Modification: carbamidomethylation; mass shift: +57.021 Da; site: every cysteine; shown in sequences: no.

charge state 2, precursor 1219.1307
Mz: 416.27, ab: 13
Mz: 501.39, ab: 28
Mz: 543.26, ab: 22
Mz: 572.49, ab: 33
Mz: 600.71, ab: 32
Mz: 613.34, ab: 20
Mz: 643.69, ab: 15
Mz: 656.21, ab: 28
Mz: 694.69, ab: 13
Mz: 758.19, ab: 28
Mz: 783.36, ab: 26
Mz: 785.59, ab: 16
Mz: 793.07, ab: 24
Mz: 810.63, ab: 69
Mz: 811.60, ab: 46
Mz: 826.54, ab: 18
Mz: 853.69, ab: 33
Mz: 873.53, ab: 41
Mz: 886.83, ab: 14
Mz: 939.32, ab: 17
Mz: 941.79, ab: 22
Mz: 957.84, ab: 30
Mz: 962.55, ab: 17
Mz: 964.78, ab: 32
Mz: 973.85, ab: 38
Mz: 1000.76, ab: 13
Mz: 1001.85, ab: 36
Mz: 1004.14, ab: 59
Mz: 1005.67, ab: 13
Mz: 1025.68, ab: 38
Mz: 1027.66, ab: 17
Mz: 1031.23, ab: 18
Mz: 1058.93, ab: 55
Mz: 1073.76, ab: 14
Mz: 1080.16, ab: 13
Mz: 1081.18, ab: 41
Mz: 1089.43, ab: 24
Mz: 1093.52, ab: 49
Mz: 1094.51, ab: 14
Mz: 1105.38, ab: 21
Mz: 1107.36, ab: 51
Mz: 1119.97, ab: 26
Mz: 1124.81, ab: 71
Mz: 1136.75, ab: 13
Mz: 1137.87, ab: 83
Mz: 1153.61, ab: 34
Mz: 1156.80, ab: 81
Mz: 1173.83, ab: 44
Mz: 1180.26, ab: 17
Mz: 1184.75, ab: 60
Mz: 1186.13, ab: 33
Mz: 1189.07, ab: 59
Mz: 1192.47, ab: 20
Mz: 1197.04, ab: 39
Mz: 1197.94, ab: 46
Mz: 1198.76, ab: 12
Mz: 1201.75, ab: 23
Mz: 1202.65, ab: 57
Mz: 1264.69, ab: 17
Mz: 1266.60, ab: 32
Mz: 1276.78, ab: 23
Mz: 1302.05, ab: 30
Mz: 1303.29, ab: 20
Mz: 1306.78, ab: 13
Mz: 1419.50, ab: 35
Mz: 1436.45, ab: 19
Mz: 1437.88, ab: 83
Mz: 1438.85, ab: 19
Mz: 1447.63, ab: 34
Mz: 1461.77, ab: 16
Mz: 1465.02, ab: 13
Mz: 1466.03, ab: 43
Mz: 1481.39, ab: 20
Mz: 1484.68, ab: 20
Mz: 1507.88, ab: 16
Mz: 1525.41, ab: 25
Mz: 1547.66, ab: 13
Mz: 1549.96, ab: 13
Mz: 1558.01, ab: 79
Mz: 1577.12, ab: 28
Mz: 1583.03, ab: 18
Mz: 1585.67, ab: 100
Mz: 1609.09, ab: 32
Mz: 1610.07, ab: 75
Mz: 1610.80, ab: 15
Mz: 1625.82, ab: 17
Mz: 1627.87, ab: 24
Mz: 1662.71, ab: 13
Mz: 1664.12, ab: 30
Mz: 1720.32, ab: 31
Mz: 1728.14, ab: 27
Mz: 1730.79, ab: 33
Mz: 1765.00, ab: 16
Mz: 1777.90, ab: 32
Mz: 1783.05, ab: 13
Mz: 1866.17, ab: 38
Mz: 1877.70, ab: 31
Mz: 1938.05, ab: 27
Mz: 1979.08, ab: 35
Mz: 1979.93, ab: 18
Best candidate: [+43.0058]-ELGAELTSEYQDTFPLAIGVLK
Reliability: 0.35
Observed mass: 2436.247 Da
Labelled peaks: {"y4": 416.27, "y6": 600.71, "y8": 810.63, "y9": 957.84, "y10": 1058.93, "y11": 1173.83, "y12": 1302.05, "y13": 1465.02, "b5": 543.26, "b9": 973.85, "b10": 1136.75, "b11": 1264.69, "b14": 1627.87, "y16-NH3": 1765.00, "b8-H2O": 826.54, "b14-NH3": 1610.80, "y8 M+1": 811.60}

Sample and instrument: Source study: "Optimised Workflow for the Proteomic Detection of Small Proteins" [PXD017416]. Sample origin: Bacillus subtilis subsp. subtilis str. 168. For digestion, trypsin was used. Peptide fragmentation: CID. Fragments were measured at unit resolution, so match them within 0.5 m/z.